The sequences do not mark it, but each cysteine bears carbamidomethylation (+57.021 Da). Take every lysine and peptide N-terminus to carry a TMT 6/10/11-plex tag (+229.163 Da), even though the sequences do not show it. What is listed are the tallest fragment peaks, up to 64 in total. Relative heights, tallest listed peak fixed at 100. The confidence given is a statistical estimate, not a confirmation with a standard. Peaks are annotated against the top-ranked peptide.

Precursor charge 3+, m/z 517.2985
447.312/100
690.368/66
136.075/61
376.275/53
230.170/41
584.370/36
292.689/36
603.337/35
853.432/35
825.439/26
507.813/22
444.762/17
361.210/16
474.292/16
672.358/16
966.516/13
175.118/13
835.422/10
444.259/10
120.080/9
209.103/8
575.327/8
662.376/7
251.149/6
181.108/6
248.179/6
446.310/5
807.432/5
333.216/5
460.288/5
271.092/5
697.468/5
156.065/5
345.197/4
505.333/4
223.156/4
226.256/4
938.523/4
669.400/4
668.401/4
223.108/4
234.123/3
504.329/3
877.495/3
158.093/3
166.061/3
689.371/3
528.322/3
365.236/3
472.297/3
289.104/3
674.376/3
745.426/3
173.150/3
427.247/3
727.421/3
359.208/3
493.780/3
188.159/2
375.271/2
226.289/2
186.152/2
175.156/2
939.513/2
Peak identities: 376.28 [y(1) +K]; 447.31 [y(2) +A]; 584.37 [y(3) +H]; 292.69 [y(3)^2]; 361.21 [b(1) +M]; 474.29 [b(2) +L]; 603.34 [b(3) +E]; 690.37 [b(4) +S]; 853.43 [b(5) +Y]; 966.52 [b(6) +L]; 672.36 [b(4)-H2O]; 835.42 [b(5)-H2O]; 333.22 [a(1)]; 662.38 [a(4)]; 825.44 [a(5)]; 938.52 [a(6)]; 181.11 [int(HA-CO)]; 209.10 [int(HA)]; 223.16 [int(LH-CO)]; 251.15 [int(LH)]; 136.08 [Y immonium]; 230.17 [whole tag]
Putative IDs: {"MLESYLHAK": 0.99}
Chemical formula: C65[13C]8H118N14[15N]2O18S
Calculated mass: 1548.8740 Da
Precursor error: -0.2 ppm
Intensity explained: 75%
Bonds covered: 8 of 8
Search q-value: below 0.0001
Species: Homo sapiens

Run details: Material from Homo sapiens was analysed. Experimental condition: strain: SaOS-2; material: osteosarcoma cells; tmt mix: MST4 overexpression and empty vector control, three replicates each. The digest was prepared with trypsin. The mass spectrometer used was Orbitrap Fusion, with HCD as the fragmentation method.